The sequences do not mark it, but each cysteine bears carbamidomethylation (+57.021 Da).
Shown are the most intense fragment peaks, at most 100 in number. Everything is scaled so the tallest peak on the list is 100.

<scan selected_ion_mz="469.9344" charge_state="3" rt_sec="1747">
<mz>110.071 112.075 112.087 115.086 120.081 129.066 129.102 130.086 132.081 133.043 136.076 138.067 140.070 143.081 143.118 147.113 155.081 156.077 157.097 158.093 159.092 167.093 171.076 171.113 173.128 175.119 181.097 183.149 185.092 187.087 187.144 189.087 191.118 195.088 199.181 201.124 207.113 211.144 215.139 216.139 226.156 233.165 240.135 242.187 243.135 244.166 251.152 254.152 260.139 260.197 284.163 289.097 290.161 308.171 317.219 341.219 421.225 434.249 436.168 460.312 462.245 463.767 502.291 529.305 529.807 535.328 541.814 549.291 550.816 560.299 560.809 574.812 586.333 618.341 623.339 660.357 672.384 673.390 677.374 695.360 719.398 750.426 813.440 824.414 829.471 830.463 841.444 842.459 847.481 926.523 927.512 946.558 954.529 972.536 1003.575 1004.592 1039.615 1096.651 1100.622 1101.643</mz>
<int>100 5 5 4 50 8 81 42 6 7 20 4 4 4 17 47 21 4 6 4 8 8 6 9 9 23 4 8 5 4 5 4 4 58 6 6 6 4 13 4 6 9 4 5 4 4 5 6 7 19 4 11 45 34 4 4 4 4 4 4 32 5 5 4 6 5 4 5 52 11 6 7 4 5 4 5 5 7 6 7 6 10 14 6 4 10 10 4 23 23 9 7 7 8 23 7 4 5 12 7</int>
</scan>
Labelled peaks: {"147.113": "y1", "260.197": "y2", "677.374": "y5", "847.481": "y7", "946.558": "y8", "1003.575": "y9", "502.291": "y9^2+", "1100.622": "y10", "550.816": "y10^2+", "195.088": "b2", "308.171": "b3", "462.245": "b5", "618.341": "b7", "574.812": "b11^2+", "129.102": "y1-H2O", "130.086": "y1-NH3", "242.187": "y2-H2O", "660.357": "y5-NH3", "829.471": "y7-H2O", "830.463": "y7-NH3", "541.814": "y10-H2O^2+", "290.161": "b3-H2O", "167.093": "a2", "434.249": "a5", "143.118": "internal-GL-CO", "155.081": "internal-PG", "157.097": "internal-GV", "171.113": "internal-GL", "183.149": "internal-LP-CO", "211.144": "internal-LP", "254.152": "internal-PGV", "110.071": "Imm-H", "112.087": "Imm-R-NH3", "133.043": "Imm-C(cam)"}
Proposed peptides:
* HGLPGVGLRTCLK (very strong, 99%)
Mods: only the fixed ones
Chemical formula: C61H106N20O16S
Intensity explained: 60%
Bond coverage: 9 of 12
Residues the ladder does not order: H1-G2, R9-C11

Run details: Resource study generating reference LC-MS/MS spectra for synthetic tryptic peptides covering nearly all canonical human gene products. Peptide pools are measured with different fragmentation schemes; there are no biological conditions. Conditions of this sample: run type: standard. The method of fragmentation was HCD. Source: synthetic peptides.